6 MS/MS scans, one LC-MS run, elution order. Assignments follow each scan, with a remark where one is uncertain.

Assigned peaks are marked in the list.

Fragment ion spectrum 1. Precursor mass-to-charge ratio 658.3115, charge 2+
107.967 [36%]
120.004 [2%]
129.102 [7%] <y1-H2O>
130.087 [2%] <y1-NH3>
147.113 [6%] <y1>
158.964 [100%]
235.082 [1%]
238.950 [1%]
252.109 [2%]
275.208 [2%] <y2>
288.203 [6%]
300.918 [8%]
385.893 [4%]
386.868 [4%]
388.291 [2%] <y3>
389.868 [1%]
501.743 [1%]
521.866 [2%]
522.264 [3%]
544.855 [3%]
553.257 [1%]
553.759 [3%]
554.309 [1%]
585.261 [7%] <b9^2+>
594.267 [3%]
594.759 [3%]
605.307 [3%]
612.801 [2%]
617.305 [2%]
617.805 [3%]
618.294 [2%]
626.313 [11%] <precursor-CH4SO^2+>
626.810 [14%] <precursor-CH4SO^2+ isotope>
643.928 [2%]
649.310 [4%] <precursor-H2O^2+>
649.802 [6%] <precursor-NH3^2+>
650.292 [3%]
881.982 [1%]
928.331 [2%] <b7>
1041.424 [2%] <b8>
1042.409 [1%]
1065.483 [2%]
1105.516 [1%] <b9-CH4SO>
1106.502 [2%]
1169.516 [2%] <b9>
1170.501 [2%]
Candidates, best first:
1. M[+15.9949]NEEKEELKK plus a sodium ion in place of a proton (+21.982 Da), site not determined, probability 25%
Observed mass: 1314.608 Da

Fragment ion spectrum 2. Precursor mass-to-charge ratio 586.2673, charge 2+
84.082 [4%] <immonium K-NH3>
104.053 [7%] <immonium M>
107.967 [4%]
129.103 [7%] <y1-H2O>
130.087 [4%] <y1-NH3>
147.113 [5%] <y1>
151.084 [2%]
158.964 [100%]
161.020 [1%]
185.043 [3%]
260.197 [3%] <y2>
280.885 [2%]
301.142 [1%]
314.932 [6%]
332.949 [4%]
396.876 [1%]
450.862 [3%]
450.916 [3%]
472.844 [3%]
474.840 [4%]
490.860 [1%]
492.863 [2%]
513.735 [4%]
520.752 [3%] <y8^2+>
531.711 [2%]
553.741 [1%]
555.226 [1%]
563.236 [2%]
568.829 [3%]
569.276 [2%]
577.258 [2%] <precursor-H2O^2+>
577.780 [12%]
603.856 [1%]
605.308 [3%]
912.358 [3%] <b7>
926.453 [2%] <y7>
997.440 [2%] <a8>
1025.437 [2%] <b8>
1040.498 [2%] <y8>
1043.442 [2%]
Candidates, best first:
1. MNEEKEELK plus a sodium ion in place of a proton (+21.982 Da), site not determined, probability 40%
Observed mass: 1170.520 Da

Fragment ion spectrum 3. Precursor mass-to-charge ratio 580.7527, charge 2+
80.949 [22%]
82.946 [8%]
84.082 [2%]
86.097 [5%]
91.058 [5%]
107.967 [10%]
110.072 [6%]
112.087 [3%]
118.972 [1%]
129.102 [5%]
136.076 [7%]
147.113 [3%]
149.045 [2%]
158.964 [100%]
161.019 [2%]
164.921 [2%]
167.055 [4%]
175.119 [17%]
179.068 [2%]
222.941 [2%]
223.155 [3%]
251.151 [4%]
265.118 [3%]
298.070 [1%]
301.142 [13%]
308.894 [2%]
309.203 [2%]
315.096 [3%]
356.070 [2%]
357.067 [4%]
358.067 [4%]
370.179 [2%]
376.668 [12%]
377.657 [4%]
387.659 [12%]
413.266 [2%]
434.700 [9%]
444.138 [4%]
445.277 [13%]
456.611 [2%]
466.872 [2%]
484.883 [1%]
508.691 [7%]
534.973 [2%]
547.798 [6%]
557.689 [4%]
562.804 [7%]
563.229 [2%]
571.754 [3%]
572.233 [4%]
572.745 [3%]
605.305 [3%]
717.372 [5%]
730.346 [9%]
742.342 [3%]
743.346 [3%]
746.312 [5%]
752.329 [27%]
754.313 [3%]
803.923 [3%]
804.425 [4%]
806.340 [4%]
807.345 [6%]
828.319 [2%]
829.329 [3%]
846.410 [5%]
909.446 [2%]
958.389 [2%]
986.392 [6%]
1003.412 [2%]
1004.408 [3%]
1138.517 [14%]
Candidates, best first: unidentified
Observed mass: 1159.491 Da

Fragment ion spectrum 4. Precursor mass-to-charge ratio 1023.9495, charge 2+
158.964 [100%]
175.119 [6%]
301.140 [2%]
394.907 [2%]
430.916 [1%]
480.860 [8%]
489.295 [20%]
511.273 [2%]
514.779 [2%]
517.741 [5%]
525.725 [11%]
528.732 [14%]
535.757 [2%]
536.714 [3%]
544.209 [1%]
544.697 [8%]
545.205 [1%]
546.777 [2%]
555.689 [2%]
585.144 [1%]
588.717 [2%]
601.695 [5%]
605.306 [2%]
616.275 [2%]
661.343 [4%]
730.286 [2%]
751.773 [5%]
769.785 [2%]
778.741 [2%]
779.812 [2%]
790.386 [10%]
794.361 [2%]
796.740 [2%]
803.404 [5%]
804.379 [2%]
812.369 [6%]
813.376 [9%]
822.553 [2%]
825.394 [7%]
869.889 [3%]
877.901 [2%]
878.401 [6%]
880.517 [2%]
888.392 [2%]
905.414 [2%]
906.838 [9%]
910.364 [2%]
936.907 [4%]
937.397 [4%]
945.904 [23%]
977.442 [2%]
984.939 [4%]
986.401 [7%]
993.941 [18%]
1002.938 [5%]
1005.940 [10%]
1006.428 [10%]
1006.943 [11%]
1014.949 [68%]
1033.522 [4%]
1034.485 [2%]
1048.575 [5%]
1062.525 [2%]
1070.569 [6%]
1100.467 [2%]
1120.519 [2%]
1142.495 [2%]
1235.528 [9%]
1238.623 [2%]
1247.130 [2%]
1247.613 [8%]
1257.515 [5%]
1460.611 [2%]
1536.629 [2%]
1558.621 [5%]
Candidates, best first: none found
Observed mass: 2045.884 Da

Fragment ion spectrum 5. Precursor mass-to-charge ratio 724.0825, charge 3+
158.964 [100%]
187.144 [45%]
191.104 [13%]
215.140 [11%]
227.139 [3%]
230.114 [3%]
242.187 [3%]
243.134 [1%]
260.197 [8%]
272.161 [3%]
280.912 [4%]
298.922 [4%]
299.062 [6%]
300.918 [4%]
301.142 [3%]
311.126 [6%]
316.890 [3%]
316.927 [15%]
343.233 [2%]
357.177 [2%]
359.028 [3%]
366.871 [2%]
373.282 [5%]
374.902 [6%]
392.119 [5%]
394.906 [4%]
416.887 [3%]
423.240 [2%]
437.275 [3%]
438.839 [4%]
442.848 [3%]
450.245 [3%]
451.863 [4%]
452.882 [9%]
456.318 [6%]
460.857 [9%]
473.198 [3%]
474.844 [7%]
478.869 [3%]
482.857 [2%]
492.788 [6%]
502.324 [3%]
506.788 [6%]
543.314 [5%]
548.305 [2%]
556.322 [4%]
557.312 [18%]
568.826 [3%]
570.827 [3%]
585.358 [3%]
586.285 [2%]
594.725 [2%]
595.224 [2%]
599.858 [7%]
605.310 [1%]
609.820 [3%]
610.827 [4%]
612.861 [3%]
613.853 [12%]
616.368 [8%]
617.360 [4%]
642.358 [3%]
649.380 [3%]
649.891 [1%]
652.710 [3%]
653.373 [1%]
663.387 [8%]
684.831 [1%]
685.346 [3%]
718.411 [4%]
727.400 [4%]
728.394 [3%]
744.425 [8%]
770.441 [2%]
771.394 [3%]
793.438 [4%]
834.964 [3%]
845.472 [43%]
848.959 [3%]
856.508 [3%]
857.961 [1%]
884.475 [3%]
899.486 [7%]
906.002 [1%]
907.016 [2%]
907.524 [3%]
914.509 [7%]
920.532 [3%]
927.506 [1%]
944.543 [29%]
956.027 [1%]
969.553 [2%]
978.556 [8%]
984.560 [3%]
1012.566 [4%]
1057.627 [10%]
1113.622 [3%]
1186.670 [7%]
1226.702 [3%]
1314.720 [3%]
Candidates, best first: unidentified
Observed mass: 2169.226 Da

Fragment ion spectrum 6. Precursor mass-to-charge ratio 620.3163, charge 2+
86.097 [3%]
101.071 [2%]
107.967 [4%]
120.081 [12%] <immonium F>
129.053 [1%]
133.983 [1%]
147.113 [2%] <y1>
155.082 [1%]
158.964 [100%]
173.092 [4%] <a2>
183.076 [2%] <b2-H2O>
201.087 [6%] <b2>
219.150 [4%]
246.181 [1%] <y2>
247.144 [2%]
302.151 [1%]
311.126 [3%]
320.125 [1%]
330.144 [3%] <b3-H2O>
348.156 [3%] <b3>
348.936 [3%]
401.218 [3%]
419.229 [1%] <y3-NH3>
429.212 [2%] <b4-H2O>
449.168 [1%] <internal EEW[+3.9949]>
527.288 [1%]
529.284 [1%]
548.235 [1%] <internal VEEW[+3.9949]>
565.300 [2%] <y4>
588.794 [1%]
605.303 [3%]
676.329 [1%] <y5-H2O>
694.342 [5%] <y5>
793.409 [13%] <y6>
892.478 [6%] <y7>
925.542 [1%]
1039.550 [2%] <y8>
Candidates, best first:
1. EAFVVEEW[+3.9949]VK, probability 90%
Theoretical neutral mass: 1238.6183 Da; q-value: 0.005; Protein's organism: Homo sapiens; Observed mass: 1238.618 Da

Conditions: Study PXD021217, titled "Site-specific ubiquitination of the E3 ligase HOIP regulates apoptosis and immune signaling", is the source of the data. Organism: Homo sapiens. Digestion: trypsin. How were the spectra acquired? On Q Exactive, using HCD.